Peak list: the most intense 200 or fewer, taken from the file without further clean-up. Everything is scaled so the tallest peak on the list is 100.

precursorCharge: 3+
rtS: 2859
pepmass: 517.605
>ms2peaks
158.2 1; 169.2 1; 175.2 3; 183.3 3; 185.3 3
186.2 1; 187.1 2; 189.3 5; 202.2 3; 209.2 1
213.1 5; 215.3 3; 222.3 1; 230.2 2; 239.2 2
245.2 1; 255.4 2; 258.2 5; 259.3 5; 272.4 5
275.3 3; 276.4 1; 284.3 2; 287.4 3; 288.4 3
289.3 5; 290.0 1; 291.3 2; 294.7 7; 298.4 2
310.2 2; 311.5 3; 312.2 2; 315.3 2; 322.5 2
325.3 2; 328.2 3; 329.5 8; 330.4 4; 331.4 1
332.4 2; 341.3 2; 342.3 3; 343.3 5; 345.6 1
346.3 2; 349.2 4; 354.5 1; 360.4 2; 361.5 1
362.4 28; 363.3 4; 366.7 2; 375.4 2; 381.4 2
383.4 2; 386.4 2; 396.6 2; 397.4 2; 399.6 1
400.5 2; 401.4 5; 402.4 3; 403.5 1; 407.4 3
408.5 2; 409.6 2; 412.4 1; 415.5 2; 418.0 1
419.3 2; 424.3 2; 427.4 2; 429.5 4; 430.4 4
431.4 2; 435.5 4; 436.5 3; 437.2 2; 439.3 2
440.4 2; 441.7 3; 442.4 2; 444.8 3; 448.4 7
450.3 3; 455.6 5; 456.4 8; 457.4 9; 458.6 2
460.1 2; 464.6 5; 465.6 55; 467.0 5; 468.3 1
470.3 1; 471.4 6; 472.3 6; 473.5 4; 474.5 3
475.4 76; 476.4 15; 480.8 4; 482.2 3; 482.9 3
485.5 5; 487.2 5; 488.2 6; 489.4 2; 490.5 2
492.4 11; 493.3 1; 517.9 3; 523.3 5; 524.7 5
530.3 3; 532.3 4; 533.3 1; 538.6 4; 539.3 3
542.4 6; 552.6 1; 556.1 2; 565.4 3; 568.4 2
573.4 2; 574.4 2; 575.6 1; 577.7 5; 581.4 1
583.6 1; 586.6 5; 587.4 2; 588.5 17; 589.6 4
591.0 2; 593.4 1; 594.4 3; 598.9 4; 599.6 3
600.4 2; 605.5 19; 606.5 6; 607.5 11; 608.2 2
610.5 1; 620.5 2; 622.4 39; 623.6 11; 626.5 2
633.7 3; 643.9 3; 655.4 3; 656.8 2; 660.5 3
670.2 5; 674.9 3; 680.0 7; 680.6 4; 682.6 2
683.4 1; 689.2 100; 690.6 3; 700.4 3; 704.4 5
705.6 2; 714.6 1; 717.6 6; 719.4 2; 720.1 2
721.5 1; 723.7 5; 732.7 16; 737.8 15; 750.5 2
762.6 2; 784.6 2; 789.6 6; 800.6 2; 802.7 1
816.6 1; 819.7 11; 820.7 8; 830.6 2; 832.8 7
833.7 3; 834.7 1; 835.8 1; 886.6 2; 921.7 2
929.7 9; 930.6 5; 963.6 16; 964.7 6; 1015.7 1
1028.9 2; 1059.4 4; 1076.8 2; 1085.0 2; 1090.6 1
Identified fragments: 275.3 [y2 +QK]; 362.4 [y3 +S]; 475.4 [y4 +L]; 588.5 [y5 +I]; 717.6 [y6 +E]; 929.7 [y8 +PD]; 465.6 [y8(2+)]; 607.5 [y10(2+) +K[Carbamidomethyl]V]; 689.2 [y11(2+) +Y]; 732.7 [y12(2+) +S]; 175.2 [b2 +SS]; 622.4 [b5 +YK[Carbamidomethyl]V]; 963.6 [b8 +PDE]; 457.4 [y4-H2O]; 605.5 [b5-NH3]; 363.3 [y3 isotope]; 458.6 [y4-H2O isotope]; 476.4 [y4 isotope]; 589.6 [y5 isotope]; 606.5 [b5-NH3 isotope]; 623.6 [b5 isotope]; 930.6 [y8 isotope]; 964.7 [b8 isotope]
Proposed sequence: SSYK[Carbamidomethyl]VPDEILSQK
Estimated confidence: probable
Modifications: carbamidomethylation on K4
Explained intensity: 46%
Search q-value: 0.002
From protein: Period circadian protein (per, P07663)
Residues: 375-387
Species: Drosophila melanogaster
Precursor neutral mass: 1549.793 Da

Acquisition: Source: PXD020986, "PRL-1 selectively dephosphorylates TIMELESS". Species of origin: Drosophila melanogaster. S2 cells transfected with kinases, tagged TIM/PER and PRL-1 or PRL-1 dsRNA; copper induction, MG132 and cycloheximide; immunoprecipitation, SDS-PAGE band excision, in-gel digestion; LTQ Orbitrap Elite phosphosite identification (Proteome Discoverer msf results). Sample conditions: strain: S2; material: cells, immunoprecipitated gel band. The proteins underwent trypsin digestion. These are CID spectra acquired on LTQ Orbitrap Elite. Fragments were measured at unit resolution, so match them within 0.5 m/z.